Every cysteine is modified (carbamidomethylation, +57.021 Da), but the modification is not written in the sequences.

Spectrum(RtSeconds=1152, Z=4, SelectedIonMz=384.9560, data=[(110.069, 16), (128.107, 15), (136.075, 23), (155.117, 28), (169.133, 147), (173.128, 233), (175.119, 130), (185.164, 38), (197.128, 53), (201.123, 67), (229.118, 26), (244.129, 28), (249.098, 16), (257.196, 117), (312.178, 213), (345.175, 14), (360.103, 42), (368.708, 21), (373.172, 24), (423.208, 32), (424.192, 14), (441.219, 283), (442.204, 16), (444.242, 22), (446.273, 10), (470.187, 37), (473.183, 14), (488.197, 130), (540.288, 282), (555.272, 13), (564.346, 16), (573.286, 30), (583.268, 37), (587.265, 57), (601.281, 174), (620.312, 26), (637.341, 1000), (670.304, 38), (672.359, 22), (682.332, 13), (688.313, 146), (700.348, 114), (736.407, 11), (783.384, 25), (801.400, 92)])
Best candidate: TVKDEDIVPVEHR (0.99)
Formula: C66H109N19O23
Monoisotopic mass: 1535.7944 Da
Explained intensity: 81%
Bond coverage: 10 of 12
Protein: 7alpha-cephem-methoxylase P8 chain (SMACR_02342, A0A8S8ZXA4)
Protein positions: 206-218
Precursor neutral mass: 1535.795 Da
Specificity: one end was not made by the enzyme
Residues whose order the peaks leave open: T1-V2, K3-D4
Fragment ions:
ion	m/z
y1	175.119
y2	312.178
y3	441.219
y4	540.288
y5	637.341
y6	736.407
y6^2	368.708
b2	201.123
b4	444.242
b5	573.286
b6	688.313
b7	801.400
y3-H2O	423.208
y3-NH3	424.192
y5-NH3	620.312
b5-H2O	555.272
b6-H2O	670.304
b7-H2O	783.384
a2	173.128
internal VP-CO	169.133
internal VP	197.128
internal DI	229.118
internal KD	244.129
internal DED	360.103
internal KDE	373.172
internal KDED	488.197
immonium H	110.069

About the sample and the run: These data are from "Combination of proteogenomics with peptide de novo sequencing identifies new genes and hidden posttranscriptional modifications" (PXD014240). The sample was taken from Sordaria macrospora. Experimental condition: strain: R19027 (wild type); genotype: wild type; genome: PRJNA391581; material: mycelium; time: 7 days; medium: BMM liquid medium; method: trypsin digestion, pH 8. The sample was digested using trypsin.